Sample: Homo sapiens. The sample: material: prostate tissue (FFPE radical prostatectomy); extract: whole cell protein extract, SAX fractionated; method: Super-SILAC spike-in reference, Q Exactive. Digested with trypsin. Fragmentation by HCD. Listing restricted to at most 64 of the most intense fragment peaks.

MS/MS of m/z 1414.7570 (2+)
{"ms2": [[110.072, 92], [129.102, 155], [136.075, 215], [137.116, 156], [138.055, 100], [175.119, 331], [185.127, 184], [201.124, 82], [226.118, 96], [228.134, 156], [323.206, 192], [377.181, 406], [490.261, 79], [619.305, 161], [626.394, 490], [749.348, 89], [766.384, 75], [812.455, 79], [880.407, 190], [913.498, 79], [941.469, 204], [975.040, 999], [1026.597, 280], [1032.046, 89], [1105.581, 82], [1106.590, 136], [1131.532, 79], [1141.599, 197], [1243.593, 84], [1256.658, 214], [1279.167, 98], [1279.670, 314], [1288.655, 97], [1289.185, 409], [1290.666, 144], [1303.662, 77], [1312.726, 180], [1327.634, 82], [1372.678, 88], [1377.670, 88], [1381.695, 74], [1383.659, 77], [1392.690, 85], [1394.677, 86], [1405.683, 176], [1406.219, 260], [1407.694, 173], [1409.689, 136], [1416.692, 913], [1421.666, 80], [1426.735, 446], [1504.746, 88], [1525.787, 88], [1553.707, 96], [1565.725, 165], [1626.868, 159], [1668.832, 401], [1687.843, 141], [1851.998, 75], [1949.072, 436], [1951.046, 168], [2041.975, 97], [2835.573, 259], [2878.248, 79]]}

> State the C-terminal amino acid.
Arginine (R)

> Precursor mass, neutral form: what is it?
Mass (neutral) 2827.499 Da, computed as (m/z − 1.00728) × 2.

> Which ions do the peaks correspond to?
y1 +R at 175.119 | y5 at 626.394 | y7 +GE at 812.455 | y8 +T at 913.498 | y9 +L at 1026.597 | y10 +D at 1141.599 | y11 +D at 1256.658 | y13 +GI at 1426.735 | y14 +V at 1525.787 | y15 +T at 1626.868 | y17 +PK at 1851.998 | y18 +P at 1949.072 | y18^2 at 975.040 | y19^2 +N at 1032.046 | y20^2 +F at 1105.581 | b3 +VYN at 377.181 | b4 +I at 490.261 | b5 +E at 619.305 | b6 +F at 766.384 | b7 +N at 880.407 | b11 at 1303.662 | b15 at 1687.843 | b6-17 at 749.348 | p-17^2 at 1406.219 | int. TV at 201.124 | int. NI at 228.134 | int. PPK at 323.206 | immonium Y at 136.075

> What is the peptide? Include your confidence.
VYNIEFNPPKTVGIDDLTGEPLIQR
Confidence: almost certain, 99%

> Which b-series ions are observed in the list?
b3, b4, b5, b6, b7, b11 and b15.